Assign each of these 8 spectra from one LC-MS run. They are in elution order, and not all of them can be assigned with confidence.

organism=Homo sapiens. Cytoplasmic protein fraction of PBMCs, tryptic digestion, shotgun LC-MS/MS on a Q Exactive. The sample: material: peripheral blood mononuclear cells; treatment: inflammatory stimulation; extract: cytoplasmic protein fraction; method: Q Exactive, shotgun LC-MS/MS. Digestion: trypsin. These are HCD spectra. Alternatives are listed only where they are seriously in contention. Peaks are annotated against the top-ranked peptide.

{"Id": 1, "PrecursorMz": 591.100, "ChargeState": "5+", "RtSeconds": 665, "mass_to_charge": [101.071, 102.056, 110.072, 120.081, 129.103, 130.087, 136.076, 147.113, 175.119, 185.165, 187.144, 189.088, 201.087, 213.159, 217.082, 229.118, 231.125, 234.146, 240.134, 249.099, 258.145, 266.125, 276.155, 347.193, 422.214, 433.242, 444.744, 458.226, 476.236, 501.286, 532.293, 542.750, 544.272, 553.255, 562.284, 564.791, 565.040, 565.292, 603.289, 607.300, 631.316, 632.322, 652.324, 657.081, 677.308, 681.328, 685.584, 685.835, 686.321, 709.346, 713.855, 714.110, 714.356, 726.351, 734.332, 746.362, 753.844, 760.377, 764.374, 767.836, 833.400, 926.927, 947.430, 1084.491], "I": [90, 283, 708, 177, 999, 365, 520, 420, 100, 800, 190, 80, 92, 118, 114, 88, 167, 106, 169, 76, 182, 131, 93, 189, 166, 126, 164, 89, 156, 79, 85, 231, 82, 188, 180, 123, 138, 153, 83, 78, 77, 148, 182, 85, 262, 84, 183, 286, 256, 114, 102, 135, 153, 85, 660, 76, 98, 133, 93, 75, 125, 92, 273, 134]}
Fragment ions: 102.056 imm(E), 110.072 imm(H), 120.081 imm(F), 129.103 y1-H2O+, 130.087 y1-NH3+, 147.113 y1+, 185.165 a2+, 213.159 b2+, 258.145 y2-H2O+, 276.155 y2+, 347.193 y3+, 458.226 y4-H2O+, 476.236 y4+, 542.750 y10++, 632.322 y6+, 947.430 y9+, 1084.491 y10+
Peptide matches: {"VIDTLHRHKSEFFEKHGEEGVEAEK": "strong, 90%"}

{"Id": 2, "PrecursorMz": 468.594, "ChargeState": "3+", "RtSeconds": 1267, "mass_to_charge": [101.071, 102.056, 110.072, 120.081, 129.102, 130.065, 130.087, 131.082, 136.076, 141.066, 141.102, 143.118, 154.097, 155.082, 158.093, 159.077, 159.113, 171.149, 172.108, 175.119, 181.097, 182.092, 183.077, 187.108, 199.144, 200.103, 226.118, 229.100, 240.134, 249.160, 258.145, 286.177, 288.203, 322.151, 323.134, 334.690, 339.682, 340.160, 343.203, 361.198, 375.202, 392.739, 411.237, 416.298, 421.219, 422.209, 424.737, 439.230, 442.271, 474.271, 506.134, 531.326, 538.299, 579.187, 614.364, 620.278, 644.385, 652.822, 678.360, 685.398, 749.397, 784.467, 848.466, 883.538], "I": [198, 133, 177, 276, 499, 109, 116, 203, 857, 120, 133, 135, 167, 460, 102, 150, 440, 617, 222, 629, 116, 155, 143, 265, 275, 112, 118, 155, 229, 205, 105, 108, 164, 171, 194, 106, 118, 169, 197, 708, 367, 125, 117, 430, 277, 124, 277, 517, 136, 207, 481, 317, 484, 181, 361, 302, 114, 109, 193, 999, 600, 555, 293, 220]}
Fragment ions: 101.071 a1+, 158.093 y1-NH3+, 172.108 a2+, 175.119 y1+, 182.092 b2-H2O+, 183.077 b2-NH3+, 200.103 b2+, 240.134 int. ASV-H2O, 258.145 int. ASV, 286.177 int. SVV, 288.203 y2+, 339.682 y5++, 340.160 b4-H2O+, 343.203 y6-CH4SO++, 375.202 y6++, 392.739 y7-CH4SO++, 416.298 y3+, 424.737 y7++, 439.230 b5-H2O+, 442.271 y8-CH4SO++, 474.271 y8++, 531.326 y4+, 538.299 b6-H2O+, 614.364 y5-CH4SO+, 678.360 y5+, 685.398 y6-CH4SO+, 749.397 y6+, 784.467 y7-CH4SO+, 848.466 y7+, 883.538 y8-CH4SO+
Peptide matches: {"QAASVVVAM[Oxidation]DKLR": "very strong, 99%"}

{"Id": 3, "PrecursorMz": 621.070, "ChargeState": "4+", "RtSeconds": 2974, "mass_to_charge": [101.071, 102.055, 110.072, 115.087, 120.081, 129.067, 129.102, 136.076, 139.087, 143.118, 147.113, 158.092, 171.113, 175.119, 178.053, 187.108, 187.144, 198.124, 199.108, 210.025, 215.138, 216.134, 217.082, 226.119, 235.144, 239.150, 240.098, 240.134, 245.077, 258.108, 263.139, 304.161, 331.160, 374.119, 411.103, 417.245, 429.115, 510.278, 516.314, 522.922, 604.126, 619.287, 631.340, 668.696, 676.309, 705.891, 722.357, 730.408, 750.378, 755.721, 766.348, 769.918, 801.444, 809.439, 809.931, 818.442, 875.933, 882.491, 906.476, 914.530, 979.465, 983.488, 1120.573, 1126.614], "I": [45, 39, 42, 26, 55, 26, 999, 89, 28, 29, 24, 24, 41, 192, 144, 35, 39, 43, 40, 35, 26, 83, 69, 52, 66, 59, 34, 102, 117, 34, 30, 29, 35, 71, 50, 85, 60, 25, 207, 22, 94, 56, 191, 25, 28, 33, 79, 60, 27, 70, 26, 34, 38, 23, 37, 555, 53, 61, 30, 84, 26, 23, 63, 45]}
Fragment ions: 101.071 imm(Q), 102.055 imm(E), 158.092 y1-NH3+, 175.119 y1+, 198.124 b2-H2O+, 199.108 b2-NH3+, 216.134 b2+, 304.161 y2+, 331.160 b3+, 374.119 int. DEE, 417.245 y3+, 510.278 int. PQQR, 516.314 y4+, 631.340 y5+, 705.891 y12++, 722.357 int. PQQRPD, 730.408 y6+, 769.918 y13++, 801.444 y7+, 809.439 y14-H2O++, 809.931 y14-NH3++, 818.442 y14++, 882.491 y15++, 914.530 y8+, 1126.614 y10+
Peptide matches: {"SKDEEQ[Deamidated]KPQQRPDLAVDVLER": "moderate, 70%", "SKDEEQKPQQRPDLAVDVLER selected as M+1": "very weak, 25%"}

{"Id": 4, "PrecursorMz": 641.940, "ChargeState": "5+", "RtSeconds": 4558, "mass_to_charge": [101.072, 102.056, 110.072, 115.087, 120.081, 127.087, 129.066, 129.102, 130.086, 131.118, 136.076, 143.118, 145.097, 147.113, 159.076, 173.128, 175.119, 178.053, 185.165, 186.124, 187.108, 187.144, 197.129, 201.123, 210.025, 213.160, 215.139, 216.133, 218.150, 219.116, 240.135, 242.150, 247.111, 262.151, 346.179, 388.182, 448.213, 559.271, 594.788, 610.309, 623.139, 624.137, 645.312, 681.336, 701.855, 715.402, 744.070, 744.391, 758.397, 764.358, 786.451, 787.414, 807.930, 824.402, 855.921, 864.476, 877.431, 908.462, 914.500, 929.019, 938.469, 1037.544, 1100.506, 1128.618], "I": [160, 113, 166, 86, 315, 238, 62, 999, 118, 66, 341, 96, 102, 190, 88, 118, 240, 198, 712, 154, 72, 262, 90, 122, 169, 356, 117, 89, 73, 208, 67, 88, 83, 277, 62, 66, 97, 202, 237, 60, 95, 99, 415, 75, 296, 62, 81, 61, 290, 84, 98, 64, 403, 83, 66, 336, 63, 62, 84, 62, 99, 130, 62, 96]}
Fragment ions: 101.072 imm(Q), 102.056 imm(E), 129.066 int. AG, 136.076 imm(Y), 173.128 int. VT-CO, 175.119 y1+, 185.165 a2+, 186.124 int. GK, 187.108 int. VS, 187.144 int. IT-CO, 197.129 int. IT-H2O, 201.123 int. VT, 213.160 b2+, 215.139 int. IT, 216.133 int. SK, 262.151 y2+, 388.182 int. SGKD, 448.213 y4+, 559.271 y10++, 594.788 y11++, 645.312 y12++, 701.855 y13++, 744.070 y21+++, 758.397 y14++, 787.414 b15-H2O++, 807.930 y15++, 864.476 y16++, 1100.506 y10-NH3+
Peptide matches: {"IVSGKDYNVTAN[Deamidated]SKLVIITAGARQQEGESR": "moderate, 65%", "IVSGKDYN[Deamidated]VTANSKLVIITAGARQQEGESR": "very weak, 20%", "IVSGKDYNVTANSKLVIITAGARQQEGESR selected as M+1": "very weak, 5%"}

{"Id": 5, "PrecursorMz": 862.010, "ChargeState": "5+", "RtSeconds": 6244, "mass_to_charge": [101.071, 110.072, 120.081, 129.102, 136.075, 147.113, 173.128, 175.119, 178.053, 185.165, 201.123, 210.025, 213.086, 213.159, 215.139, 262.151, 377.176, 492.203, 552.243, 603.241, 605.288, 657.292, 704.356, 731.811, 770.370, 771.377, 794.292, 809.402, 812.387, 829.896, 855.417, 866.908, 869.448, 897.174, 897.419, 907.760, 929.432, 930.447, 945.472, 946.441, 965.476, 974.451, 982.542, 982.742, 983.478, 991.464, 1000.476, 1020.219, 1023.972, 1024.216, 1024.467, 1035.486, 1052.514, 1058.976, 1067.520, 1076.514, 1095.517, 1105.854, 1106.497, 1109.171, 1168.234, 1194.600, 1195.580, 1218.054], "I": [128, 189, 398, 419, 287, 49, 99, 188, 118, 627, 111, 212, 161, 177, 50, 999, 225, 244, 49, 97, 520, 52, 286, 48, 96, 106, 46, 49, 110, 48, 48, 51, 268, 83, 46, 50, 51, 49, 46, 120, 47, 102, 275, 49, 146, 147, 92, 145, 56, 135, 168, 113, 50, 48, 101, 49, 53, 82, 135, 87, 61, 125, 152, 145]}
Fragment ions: 101.071 imm(Q), 110.072 imm(H), 120.081 imm(F), 136.075 imm(Y), 173.128 int. TV-CO, 175.119 y1+, 185.165 a2+, 201.123 int. TV, 213.086 int. PD, 213.159 b2+, 215.139 int. TL, 262.151 y2+, 377.176 y3+, 492.203 y4+, 605.288 y5+, 704.356 y6+, 812.387 y21+++, 869.448 b8+, 907.760 y24+++, 974.451 y9-NH3+, 982.542 b9+, 991.464 y9+, 1067.520 b28+++, 1105.854 b29+++, 1106.497 y10+, 1194.600 b11+, 1218.054 y21++
Peptide matches: {"VIQEGRGELPDFQ[Deamidated]DGTKATFHYRTLHSDDEGTVLDDSR": "weak, 55%", "VIQEGRGELPDFQDGTKATFHYRTLHSDDEGTVLDDSR selected as M+1": "very weak, 35%"}
The extra dalton could be deamidation or an isotope peak.

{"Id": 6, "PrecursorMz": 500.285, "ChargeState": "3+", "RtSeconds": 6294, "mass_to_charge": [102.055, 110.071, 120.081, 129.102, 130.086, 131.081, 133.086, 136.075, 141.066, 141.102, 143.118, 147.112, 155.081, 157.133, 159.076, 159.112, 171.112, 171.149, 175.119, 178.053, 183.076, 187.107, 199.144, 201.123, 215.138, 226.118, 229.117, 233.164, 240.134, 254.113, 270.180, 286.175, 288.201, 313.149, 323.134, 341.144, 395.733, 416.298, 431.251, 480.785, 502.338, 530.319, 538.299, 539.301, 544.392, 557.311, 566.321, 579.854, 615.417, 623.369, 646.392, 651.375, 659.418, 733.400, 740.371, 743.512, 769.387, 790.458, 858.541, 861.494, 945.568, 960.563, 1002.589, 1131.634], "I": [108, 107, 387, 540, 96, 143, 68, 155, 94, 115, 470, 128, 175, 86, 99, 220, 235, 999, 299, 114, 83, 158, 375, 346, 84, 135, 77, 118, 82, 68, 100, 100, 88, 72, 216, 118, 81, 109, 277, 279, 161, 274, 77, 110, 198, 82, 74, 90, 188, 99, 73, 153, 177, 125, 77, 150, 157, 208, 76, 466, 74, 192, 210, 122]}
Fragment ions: 129.102 y1-H2O+, 130.086 y1-NH3+, 147.112 y1+, 155.081 a2+, 183.076 b2+, 226.118 a3+, 254.113 b3+, 270.180 int. VVA, 286.175 int. SVV, 313.149 a4+, 323.134 b4-H2O+, 341.144 b4+, 395.733 y6++, 416.298 y3+, 431.251 y7++, 480.785 y8++, 530.319 y9++, 544.392 y4+, 579.854 y10++, 623.369 y11++, 659.418 y5+, 790.458 y6+, 861.494 y7+, 960.563 y8+
Peptide matches: {"[Gln->pyro-Glu]-QAASVVVAMDKLRK": "very strong, 99%"}

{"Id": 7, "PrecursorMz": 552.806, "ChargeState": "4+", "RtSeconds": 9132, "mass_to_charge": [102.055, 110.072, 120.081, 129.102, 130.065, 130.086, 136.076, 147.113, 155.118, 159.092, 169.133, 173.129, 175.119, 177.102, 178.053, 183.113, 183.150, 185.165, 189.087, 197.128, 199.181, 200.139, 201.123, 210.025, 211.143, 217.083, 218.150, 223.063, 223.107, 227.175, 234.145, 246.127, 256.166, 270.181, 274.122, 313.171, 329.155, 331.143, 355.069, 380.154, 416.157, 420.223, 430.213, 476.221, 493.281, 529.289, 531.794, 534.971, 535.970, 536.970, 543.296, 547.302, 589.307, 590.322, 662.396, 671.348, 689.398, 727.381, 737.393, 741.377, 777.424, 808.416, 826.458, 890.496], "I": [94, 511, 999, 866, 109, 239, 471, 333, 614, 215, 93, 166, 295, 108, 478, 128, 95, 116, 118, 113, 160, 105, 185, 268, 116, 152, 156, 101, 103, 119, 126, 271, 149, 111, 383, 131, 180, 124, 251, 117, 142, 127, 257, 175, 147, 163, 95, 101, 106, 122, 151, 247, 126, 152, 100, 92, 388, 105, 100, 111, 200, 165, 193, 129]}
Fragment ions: 110.072 imm(H), 120.081 imm(F), 129.102 y1-H2O+, 130.086 y1-NH3+, 136.076 imm(Y), 147.113 y1+, 183.113 y3++, 200.139 y2-H2O+, 201.123 y2-NH3+, 218.150 y2+, 246.127 a2+, 256.166 int. VGV, 270.181 int. GVI, 274.122 b2+, 416.157 int. YDH, 430.213 b4+, 493.281 y5+, 531.794 y10++, 543.296 int. PVGAFA, 589.307 y11++, 689.398 y7+, 727.381 y13++, 826.458 y8+
Peptide matches: {"[Carbamyl]-VMVGVIILYDHVHPVGAFAK": "very strong, 99%"}

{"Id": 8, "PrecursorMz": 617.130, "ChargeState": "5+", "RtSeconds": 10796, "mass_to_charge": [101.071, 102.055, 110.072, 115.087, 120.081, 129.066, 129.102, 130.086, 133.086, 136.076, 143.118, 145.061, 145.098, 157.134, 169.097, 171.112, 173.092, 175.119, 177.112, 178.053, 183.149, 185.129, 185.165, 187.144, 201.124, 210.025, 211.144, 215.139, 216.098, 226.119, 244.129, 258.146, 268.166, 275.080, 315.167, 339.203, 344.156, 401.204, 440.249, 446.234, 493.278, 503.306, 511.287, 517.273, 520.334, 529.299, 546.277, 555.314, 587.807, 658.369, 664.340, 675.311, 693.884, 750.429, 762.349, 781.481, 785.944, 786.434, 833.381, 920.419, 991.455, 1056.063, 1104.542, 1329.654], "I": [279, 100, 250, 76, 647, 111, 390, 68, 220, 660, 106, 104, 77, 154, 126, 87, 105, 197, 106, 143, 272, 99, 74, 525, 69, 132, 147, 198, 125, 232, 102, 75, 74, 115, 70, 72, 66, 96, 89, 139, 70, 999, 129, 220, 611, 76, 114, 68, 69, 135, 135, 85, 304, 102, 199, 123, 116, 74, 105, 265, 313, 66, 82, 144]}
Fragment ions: 101.071 imm(Q), 102.055 imm(E), 110.072 imm(H), 136.076 imm(Y), 175.119 y1+, 187.144 a2+, 215.139 b2+, 216.098 int. SGA, 226.119 int. TAA-H2O, 244.129 int. TAA, 258.146 int. AVS, 315.167 int. TAAA, 339.203 int. PQI, 440.249 b5-H2O+, 511.287 b6-H2O+, 529.299 b6+, 546.277 y4+, 675.311 y5+, 762.349 y6+, 833.381 y7+, 920.419 y8+, 991.455 y9+, 1104.542 y10+, 1329.654 y12+
Peptide matches: {"TLTAAAVSGAQ[Deamidated]PILSKLEPQIASASEYAHR": "moderate, 65%", "TLTAAAVSGAQPILSKLEPQIASASEYAHR selected as M+1": "very weak, 10%", "TLTAAAVSGAQPILSKLEPQ[Deamidated]IASASEYAHR": "very weak, 10%"}